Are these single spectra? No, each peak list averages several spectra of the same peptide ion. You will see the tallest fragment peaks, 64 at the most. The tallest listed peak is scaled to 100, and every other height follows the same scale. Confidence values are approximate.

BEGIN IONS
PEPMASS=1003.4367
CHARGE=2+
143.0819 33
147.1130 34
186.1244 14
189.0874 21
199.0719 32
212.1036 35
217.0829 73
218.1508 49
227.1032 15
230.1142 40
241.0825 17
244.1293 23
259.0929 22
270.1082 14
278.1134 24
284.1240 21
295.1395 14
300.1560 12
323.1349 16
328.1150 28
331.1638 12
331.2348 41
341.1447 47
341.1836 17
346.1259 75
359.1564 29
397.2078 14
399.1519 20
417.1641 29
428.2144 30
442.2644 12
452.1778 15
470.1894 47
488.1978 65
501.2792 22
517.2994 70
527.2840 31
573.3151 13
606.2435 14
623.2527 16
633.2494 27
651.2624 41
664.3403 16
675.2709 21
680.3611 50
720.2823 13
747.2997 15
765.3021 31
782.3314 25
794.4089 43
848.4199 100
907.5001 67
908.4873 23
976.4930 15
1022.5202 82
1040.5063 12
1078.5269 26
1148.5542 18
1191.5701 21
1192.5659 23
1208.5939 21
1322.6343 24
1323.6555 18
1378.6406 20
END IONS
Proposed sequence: AASEEYNW(diox)DLDYGEIAK
Certainty: firm, 99%
Alternative assignments: -
PTMs: dioxidation on W8
Calculated mass: 2004.8589 Da
Explained intensity: 43%
Cleavages seen: 11 of 16
Order not fixed by the main ion series: W8-D11, G13-E14
Ions assigned:
m/z 143.08: b2
m/z 147.11: y1
m/z 212.10: b3-H2O
m/z 218.15: y2
m/z 230.11: b3
m/z 300.16: int(GEI)
m/z 328.12: int(SEE-H2O)
m/z 331.16: a4
m/z 331.23: y3
m/z 341.14: b4-H2O
m/z 346.13: int(SEE)
m/z 359.16: b4
m/z 417.16: int(ASEE)
m/z 442.26: y4-H2O
m/z 470.19: b5-H2O
m/z 488.20: b5
m/z 517.30: y5
m/z 633.25: b6-H2O
m/z 651.26: b6
m/z 680.36: y6
m/z 747.30: b7-H2O
m/z 765.30: b7

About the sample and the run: Source organism: Escherichia coli. Fragmented by HCD.